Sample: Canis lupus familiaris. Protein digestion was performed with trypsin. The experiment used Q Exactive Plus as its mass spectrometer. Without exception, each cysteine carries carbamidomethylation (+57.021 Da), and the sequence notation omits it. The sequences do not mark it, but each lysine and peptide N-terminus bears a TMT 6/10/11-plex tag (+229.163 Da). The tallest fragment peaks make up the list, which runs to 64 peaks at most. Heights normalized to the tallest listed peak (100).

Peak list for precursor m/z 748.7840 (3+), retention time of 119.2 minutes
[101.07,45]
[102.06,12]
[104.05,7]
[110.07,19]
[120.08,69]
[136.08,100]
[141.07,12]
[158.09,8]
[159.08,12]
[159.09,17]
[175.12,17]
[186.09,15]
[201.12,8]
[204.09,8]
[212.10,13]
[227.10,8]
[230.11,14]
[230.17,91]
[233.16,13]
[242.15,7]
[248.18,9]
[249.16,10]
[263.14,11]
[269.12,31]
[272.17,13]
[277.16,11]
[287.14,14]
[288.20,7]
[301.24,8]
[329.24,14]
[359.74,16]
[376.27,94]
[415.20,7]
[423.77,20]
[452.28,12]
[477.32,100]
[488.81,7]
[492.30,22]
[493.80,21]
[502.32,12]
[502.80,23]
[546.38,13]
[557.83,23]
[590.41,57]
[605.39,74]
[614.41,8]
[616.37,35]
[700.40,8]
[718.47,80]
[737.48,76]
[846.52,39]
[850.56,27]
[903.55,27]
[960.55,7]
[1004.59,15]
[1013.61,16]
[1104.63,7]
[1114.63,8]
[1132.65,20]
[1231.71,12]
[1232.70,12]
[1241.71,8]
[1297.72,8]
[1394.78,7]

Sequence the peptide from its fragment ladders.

At charge 3+, a precursor m/z of 748.7840 gives a neutral mass of 2243.330 Da.

The y series goes from the C-terminus, and its starting value is water plus a proton (19.018):
y1 376.27: +357.25 = K(+229.16)
y2 477.32: +101.05 = T
y3 590.41: +113.09 = L/I
y4 737.48: +147.07 = F
y5 850.56: +113.08 = L/I
y6 1013.61: +163.05 = Y
Last y ion to MH+: 1230.73 = residues left unassigned

b ladder from the N-terminus, baseline proton = 1.007:
b1 329.24: +328.23 = V with the terminal +229.16
b2 492.30: +163.06 = Y
b3 605.39: +113.09 = L/I
b4 718.47: +113.08 = L/I
b5 846.52: +128.05 = Q
b6 903.55: +57.03 = G
b7 1004.59: +101.04 = T
b8 1132.65: +128.06 = Q
b9 1231.71: +99.06 = V
b10 1394.78: +163.07 = Y

VYLIQGTQVYIFLTK, calculated mass 2243.334 Da, is the peptide that was matched. The masses do not tell L from I, so that choice is not read from the ladders.

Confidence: 99%
Marked peaks:
* 101.07 = imm Q
* 120.08 = imm F
* 136.08 = imm Y
* 141.07 = internal GT-18
* 158.09 = internal QG-28
* 159.08 = internal GT
* 186.09 = internal QG
* 212.10 = internal TQ-18
* 230.11 = internal TQ
* 230.17 = intact tag
* 242.15 = internal IQ
* 249.16 = internal YL-28
* 263.14 = internal VY
* 269.12 = internal QGT-18
* 277.16 = internal YL
* 287.14 = internal QGT
* 301.24 = a1
* 329.24 = b1
* 376.27 = y1
* 477.32 = y2
* 492.30 = b2
* 590.41 = y3
* 605.39 = b3
* 718.47 = b4
* 737.48 = y4
* 846.52 = b5
* 850.56 = y5
* 903.55 = b6
* 1004.59 = b7
* 1013.61 = y6
* 1114.63 = b8-18
* 1132.65 = b8
* 1231.71 = b9
* 1394.78 = b10